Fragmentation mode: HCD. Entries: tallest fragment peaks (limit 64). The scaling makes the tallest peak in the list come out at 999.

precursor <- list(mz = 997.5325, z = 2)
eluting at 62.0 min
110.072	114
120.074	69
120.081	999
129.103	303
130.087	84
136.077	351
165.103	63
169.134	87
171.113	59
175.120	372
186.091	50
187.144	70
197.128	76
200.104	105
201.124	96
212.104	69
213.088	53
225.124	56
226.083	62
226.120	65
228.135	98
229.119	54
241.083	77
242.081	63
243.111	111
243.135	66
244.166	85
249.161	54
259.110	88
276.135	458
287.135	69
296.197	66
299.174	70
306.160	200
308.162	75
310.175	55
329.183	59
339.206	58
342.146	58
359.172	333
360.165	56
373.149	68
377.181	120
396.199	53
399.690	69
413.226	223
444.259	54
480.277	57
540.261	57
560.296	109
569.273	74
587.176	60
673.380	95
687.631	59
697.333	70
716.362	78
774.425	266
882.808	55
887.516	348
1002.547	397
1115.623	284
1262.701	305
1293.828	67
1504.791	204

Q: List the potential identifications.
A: FQTINQFLDLTLFTHR (very strong)

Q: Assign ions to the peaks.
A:
- y1 +R, 175.120
- y3 +TH, 413.226
- y4 +F, 560.296
- y5 +L, 673.380
- y6 +T, 774.425
- y7 +L, 887.516
- y8 +D, 1002.547
- y9 +L, 1115.623
- y10 +F, 1262.701
- y12 +NQ, 1504.791
- b2 +FQ, 276.135
- b3 +T, 377.181
- y3-NH3, 396.199
- b2-NH3, 259.110
- b3-H2O, 359.172
- internal LD-CO, 201.124
- internal IN, 228.135
- internal LD, 229.119
- internal NQ, 243.111
- internal TIN, 329.183
- Imm-H, 110.072
- Imm-F, 120.081

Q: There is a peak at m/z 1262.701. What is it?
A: The m/z 1262.701 peak is y10, meaning the last 10 residues (FLDLTLFTHR), charge 1+.

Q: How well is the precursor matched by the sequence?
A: +4.2 ppm, based on a calculated m/z of 997.5283.

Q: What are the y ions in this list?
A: y1, y3, y4, y5, y6, y7, y8, y9, y10 and y12.

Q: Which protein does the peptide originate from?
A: Monocarboxylate transporter 1 (SLC16A1, P53985), residues 246 to 261.